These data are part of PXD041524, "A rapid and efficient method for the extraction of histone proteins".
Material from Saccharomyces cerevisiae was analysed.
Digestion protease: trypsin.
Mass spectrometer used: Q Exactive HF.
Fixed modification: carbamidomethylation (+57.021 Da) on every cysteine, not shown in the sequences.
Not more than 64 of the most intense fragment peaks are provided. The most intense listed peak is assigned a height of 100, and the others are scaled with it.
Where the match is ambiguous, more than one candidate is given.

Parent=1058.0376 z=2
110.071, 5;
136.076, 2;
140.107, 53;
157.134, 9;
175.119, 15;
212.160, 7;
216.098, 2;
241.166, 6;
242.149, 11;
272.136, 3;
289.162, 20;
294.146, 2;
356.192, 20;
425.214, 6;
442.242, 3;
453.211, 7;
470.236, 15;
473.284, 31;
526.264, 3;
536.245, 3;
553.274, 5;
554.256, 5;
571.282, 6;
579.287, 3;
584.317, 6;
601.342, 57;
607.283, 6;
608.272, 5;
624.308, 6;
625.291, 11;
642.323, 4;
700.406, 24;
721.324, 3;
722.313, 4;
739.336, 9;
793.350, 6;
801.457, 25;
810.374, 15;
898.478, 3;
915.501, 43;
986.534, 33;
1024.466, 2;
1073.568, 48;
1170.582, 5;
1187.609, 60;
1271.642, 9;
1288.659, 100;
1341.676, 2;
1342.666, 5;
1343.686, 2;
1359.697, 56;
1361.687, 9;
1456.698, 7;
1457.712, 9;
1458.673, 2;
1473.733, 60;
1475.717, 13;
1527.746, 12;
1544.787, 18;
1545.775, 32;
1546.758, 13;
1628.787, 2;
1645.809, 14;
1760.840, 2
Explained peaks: y1 +R (175.119), y2 +N (289.162), y3 +K(+56.03) (473.284), y4 +Q (601.342), y5 +V (700.406), y6 +T (801.457), y7 +N (915.501), y8 +A (986.534), y9 +S (1073.568), y10 +N (1187.609), y11 +T (1288.659), y12 +A (1359.697), y13 +N (1473.733), y14 +A (1544.787), y15 +T (1645.809), b2 +K(+56.03)G (242.149), b3 +N (356.192), b4 +N (470.236), b5 +T (571.282), b6 +A (642.323), y2-NH3 (272.136), y4-NH3 (584.317), y7-NH3 (898.478), y10-NH3 (1170.582), y11-NH3 (1271.642), y12-H2O (1341.676), y12-NH3 (1342.666), y13-NH3 (1456.698), y14-NH3 (1527.746), y15-NH3 (1628.787), b4-NH3 (453.211), b5-H2O (553.274), b5-NH3 (554.256), b6-H2O (624.308), b6-NH3 (625.291), b7-NH3 (739.336), b8-NH3 (810.374), a1 (157.134), a4 (442.242), internal NT (216.098), y13-NH3 13C (1457.712)
Proposed peptide: K(+56.03)GNNTANATNSANTVQK(+56.03)NR
Confidence in the match: 70%
Also possible: (+56.03)-KGNNTANATNSANTVQK(+56.03)NR, probability 15%
The fragments leave the site open.
Source protein: Suppressor protein STM1 (STM1, P39015) | Position in protein: 244-262 | Protein's organism: Saccharomyces cerevisiae